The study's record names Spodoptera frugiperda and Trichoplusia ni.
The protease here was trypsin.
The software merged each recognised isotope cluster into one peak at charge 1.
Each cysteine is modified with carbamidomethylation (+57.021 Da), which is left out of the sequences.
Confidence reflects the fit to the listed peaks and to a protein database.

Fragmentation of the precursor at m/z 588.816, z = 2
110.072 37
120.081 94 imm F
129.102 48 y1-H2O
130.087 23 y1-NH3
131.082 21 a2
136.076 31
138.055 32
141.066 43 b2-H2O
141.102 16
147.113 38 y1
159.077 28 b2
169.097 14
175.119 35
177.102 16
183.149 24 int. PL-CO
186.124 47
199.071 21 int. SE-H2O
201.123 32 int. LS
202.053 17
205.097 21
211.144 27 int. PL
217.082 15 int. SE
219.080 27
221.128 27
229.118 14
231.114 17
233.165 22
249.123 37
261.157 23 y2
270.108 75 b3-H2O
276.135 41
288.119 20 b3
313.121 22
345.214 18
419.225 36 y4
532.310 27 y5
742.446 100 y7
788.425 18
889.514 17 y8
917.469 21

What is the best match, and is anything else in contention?
ASEFPLLSANK
P(correct): 99%

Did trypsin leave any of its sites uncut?
No missed sites.

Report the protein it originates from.
LOW QUALITY PROTEIN: histone-lysine N-methyltransferase 2C (LOC118268575, A0A9R0EAN7, Spodoptera frugiperda), residues 4321 to 4331; the same sequence is also encoded elsewhere (other genes: 2).